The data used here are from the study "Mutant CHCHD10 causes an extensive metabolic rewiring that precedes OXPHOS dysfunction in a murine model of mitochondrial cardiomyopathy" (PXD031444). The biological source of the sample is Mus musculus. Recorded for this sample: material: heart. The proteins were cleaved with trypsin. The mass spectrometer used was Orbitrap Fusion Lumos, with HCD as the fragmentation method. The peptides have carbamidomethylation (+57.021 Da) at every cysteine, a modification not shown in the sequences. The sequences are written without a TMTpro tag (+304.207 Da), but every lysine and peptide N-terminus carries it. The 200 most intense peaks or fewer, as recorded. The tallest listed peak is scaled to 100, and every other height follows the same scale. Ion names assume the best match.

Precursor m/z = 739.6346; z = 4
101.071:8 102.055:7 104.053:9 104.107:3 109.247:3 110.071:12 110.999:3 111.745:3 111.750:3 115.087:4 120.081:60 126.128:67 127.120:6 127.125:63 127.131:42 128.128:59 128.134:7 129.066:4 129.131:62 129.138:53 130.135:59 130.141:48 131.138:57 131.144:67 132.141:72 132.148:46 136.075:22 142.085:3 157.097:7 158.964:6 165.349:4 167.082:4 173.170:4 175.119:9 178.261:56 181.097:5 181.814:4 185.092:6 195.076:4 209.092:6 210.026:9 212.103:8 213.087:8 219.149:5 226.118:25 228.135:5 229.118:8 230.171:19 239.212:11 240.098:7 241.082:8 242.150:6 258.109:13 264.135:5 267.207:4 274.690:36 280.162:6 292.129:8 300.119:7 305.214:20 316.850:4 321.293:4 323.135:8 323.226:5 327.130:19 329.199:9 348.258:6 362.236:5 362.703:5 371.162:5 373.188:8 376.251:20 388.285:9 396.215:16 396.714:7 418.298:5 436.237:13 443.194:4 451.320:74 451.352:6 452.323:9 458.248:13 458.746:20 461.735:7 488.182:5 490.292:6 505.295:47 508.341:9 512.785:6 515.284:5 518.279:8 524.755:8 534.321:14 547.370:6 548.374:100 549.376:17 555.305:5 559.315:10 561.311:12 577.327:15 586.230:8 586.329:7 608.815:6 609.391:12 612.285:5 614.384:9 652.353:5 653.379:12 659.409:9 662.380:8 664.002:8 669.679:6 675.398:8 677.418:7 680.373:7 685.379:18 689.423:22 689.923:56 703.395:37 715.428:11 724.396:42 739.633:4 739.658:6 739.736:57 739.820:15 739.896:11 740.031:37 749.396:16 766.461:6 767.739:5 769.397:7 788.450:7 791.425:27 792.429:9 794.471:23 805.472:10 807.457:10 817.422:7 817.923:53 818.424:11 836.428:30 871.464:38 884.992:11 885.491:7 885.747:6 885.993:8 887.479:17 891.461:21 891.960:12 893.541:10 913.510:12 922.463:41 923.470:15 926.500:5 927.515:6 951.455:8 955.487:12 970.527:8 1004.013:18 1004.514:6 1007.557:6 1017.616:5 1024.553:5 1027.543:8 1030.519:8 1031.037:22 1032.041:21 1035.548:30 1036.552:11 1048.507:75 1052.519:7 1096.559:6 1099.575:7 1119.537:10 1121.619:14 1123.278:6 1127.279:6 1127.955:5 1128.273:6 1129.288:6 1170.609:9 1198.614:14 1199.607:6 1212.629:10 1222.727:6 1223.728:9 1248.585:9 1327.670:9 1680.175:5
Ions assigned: y1 = 451.32; y2 = 548.37; y2++ = 274.69; y3 = 677.42; y4 = 805.47; b2 = 534.32; b3 = 662.38; b4 = 791.43; b5 = 922.46; b6 = 1035.55; b7 = 1198.61; y3-H2O = 659.41; y4-NH3 = 788.45; a6 = 1007.56; a7 = 1170.61; parent++++ = 739.63; Imm-Q = 101.07; Imm-E = 102.06; Imm-M = 104.05; Imm-F = 120.08; Imm-Y = 136.08; whole tag = 305.21; reporter = 126.13; reporter = 127.12; reporter = 127.13; reporter = 127.13; reporter = 128.13; reporter = 128.13; reporter = 129.13; reporter = 129.14; reporter = 130.14; reporter = 130.14; reporter = 131.14; reporter = 131.14; reporter = 132.14; reporter = 132.15; y1 isotope = 452.32; y2 isotope = 549.38; b4 isotope = 792.43; b5 isotope = 923.47; b6 isotope = 1036.55; b7 isotope = 1199.61
ID: TQQEMLYQTQM[+15.9949]STFIQEPK 99%
Mods: oxidation on M11; Elemental formula: C117[13C]14H209N27[15N]4O41S2; Theoretical neutral mass: 2954.5015 Da; Error: +2.6 ppm; Share of listed intensity explained: 43%; Cleavages seen: 10 of 18; From protein: Titin (Ttn, A2ASS6); Neutral mass: 2954.509 Da; Order not fixed by the main ion series: T1-Q2, Q8-I15